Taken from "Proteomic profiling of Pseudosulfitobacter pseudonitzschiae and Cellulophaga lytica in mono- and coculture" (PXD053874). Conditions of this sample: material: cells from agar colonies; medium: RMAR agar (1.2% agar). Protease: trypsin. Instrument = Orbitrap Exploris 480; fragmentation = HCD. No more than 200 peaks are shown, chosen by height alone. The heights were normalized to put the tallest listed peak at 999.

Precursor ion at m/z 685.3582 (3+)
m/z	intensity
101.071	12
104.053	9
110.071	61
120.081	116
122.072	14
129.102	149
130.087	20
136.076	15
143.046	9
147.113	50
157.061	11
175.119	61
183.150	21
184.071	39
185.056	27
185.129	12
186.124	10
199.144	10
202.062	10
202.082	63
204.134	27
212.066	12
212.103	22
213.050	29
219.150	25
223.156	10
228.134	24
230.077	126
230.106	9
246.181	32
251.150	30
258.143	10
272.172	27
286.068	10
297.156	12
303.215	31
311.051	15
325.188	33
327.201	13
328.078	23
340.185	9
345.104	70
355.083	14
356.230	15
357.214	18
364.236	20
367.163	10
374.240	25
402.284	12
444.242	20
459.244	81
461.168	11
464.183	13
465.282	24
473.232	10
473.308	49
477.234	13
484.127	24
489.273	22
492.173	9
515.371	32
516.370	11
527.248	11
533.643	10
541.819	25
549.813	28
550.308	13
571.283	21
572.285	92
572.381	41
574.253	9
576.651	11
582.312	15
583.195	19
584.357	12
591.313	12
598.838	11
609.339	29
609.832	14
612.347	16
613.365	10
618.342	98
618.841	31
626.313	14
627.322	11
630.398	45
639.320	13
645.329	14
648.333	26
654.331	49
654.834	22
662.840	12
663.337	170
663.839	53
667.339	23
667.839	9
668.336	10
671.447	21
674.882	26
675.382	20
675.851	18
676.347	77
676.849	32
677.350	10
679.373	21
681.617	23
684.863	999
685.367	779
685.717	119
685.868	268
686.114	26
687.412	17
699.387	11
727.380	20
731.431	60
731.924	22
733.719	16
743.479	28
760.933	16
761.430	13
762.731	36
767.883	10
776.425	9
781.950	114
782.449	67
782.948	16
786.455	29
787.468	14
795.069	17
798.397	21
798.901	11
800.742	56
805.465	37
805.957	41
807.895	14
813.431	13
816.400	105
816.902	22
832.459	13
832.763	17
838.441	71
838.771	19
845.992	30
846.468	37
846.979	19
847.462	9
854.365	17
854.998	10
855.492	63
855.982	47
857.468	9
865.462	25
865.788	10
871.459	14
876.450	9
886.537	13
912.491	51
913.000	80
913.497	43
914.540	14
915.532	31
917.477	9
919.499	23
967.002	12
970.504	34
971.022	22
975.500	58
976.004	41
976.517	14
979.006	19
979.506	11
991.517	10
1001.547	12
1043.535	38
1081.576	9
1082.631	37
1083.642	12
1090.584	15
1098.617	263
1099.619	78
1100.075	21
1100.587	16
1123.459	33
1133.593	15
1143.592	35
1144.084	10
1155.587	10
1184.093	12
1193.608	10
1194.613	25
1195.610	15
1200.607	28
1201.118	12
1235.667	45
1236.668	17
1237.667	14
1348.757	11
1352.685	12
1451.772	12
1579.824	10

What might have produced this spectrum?
NDDFTILHPDNTVVVQVK [firm]

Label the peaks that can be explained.
101.071 imm. Q, 110.071 imm. H, 120.081 imm. F, 129.102 y1-H2O, 130.087 y1-NH3, 147.113 y1, 202.082 a2, 212.066 b2-H2O, 213.050 b2-NH3, 230.077 b2, 246.181 y2, 327.201 int. VVQ, 328.078 b3-NH3, 345.104 b3, 356.230 y3-H2O, 357.214 y3-NH3, 364.236 int. ILH, 374.240 y3, 465.282 int. TILH, 473.308 y4, 477.234 int. DFTI, 492.173 b4, 527.248 b9²⁺, 549.813 y10²⁺, 572.381 y5, 609.339 y11-H2O²⁺, 609.832 y11-NH3²⁺, 618.342 y11²⁺, 618.841 y11²⁺ isotope, 626.313 int. PDNTVV, 627.322 int. PDNTVV isotope, 671.447 y6, 674.882 y12²⁺, 675.382 y12²⁺ isotope, 731.431 y13²⁺, 781.950 y14²⁺, 782.449 y14²⁺ isotope, 782.948 y14²⁺ 2nd isotope, 855.492 y15²⁺, 886.537 y8, 913.000 y16²⁺, 913.497 y16²⁺ isotope, 970.504 y17²⁺, 1098.617 y10, 1099.619 y10 isotope, 1235.667 y11, 1236.668 y11 isotope, 1237.667 y11 2nd isotope, 1348.757 y12

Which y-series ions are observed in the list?
y1, y2, y3, y4, y5, y6, y8, y10, y11, y12, y13, y14, y15, y16 and y17.

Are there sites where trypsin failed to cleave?
No missed sites.

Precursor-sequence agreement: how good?
Error in ppm: +2.3 (calculated m/z 685.3566).